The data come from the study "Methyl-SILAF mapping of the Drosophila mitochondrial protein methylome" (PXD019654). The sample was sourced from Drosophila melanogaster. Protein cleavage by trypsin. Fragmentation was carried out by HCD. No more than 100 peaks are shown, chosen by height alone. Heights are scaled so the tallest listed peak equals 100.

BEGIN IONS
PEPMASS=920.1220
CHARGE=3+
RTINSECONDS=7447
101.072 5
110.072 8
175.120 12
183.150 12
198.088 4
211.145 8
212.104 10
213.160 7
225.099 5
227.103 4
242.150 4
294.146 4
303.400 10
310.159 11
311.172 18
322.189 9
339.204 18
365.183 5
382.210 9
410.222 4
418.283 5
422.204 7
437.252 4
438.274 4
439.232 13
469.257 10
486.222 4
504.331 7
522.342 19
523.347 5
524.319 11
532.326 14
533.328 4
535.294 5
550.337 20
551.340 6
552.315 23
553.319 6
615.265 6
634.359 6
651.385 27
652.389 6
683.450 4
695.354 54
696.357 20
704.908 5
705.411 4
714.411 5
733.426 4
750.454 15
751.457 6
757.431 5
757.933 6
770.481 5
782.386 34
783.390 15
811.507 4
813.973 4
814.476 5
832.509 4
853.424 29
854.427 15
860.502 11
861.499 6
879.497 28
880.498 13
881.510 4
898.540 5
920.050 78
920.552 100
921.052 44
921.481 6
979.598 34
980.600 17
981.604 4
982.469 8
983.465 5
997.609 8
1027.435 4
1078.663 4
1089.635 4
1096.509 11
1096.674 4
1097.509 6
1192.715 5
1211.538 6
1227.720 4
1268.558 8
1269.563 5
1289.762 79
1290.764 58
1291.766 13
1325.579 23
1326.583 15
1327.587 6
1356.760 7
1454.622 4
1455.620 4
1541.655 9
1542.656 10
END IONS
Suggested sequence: NPVAGIVVEPIQSEGGDNEASPEFFR 0.99
Intensity explained: 46%
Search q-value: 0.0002
Observed mass: 2757.344 Da
Peak annotations:
  175.120 y(1)
  322.189 y(2)
  469.257 y(3)
  695.354 y(5)
  782.386 y(6)
  853.424 y(7)
  982.469 y(8)
  1096.509 y(9)
  1211.538 y(10)
  1268.558 y(11)
  1325.579 y(12)
  1454.622 y(13)
  1541.655 y(14)
  212.104 b(2)
  311.172 b(3)
  382.210 b(4)
  439.232 b(5)
  552.315 b(6)
  651.385 b(7)
  750.454 b(8)
  879.497 b(9)
  1089.635 b(11)
  294.146 b(3)-NH3
  365.183 b(4)-NH3
  422.204 b(5)-NH3
  535.294 b(6)-NH3
  634.359 b(7)-NH3
  733.426 b(8)-NH3
  524.319 a(6)
  183.150 internal PI-CO
  211.145 internal PI
  227.103 internal EP
  242.150 internal IQ
  339.204 internal PIQ
  438.274 internal PVAGI
  101.072 immonium Q
  553.319 b(6) M+1
  652.389 b(7) M+1
  696.357 y(5) M+1
  751.457 b(8) M+1
  783.390 y(6) M+1
  854.427 y(7) M+1
  880.498 b(9) M+1
  983.465 y(8) M+1
  1097.509 y(9) M+1
  1269.563 y(11) M+1
  1326.583 y(12) M+1
  1327.587 y(12) M+2
  1455.620 y(13) M+1
  1542.656 y(14) M+1
Probable second peptide in the scan: VLISHPNVPAPALELLR (2+), giving b(2) 213.160, b(5) 550.337, y(7) 811.507, b(8) 860.502, y(9) 979.598, y(10) 1078.663, y(11) 1192.715, y(12) 1289.762